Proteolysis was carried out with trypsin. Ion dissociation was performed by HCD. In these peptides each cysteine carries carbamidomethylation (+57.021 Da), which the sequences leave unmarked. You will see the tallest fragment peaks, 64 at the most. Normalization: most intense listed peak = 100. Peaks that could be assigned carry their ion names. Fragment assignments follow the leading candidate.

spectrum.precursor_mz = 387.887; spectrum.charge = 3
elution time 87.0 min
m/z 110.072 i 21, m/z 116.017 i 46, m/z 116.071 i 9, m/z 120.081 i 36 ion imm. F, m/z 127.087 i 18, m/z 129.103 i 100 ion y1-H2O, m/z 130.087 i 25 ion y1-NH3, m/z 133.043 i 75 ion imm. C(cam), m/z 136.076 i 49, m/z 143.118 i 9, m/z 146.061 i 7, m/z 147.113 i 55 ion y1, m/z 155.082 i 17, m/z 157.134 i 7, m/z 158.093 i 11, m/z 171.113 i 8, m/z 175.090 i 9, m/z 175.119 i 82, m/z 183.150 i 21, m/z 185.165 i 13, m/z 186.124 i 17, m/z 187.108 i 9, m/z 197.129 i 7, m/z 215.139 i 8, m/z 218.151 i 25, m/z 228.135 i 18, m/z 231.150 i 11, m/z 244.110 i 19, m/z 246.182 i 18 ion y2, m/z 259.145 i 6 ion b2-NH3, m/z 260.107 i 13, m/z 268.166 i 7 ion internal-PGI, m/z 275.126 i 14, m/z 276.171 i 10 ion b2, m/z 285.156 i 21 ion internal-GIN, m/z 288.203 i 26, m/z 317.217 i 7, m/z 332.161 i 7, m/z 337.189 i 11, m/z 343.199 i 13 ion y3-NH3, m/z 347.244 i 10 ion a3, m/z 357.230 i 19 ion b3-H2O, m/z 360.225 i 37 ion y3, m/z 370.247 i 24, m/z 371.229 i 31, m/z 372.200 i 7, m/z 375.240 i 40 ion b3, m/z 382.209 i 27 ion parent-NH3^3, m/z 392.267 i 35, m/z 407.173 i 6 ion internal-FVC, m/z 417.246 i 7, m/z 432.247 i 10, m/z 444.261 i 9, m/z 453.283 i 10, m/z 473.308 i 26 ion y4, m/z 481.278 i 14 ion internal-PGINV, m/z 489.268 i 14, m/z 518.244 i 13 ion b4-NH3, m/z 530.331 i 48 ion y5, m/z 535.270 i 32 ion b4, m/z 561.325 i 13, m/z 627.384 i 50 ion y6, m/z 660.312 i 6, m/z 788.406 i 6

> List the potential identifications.
KFVCPGINVK [99%]

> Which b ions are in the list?
b2, b3 and b4.

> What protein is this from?
Glucocorticoid modulatory element-binding protein 1 (GMEB1, Q9Y692), residues 110 to 119 (shared; other genes: 1).